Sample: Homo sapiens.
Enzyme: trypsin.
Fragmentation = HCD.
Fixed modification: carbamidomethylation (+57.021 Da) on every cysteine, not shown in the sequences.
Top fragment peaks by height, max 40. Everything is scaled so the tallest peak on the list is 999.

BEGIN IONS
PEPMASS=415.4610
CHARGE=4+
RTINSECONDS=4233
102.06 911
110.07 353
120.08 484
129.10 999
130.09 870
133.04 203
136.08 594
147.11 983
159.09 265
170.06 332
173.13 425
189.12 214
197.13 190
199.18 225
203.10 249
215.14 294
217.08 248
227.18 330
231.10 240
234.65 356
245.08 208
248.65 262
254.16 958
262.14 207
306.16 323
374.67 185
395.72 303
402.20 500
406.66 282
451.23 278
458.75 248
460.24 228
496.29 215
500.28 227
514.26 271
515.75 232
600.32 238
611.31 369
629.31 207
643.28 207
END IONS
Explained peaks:
147.11 y1+ +K
262.14 y2+ +D
395.72 y6++
460.24 y7++ +E
254.16 b2+ +PR
496.29 b4+ +IE
248.65 b4++
611.31 b5+ +D
306.16 b5++
129.10 y1-H2O+
130.09 y1-NH3+
451.23 y7-H2O++
515.75 y8-H2O++
514.26 int(RIED)
102.06 immonium E
133.04 immonium C(cam)
ID: PRIEDEECVRLDK
Confidence: confident
PTMs: only the fixed ones
Molecular formula: C68H115N21O25S
Precursor mass error: +3.3 ppm
Cleavages seen: 7 of 12
Protein match: Parafibromin (CDC73, Q6P1J9)
Species: Homo sapiens
Residues whose order the peaks leave open: P1-R2, I3-E4, C8-L11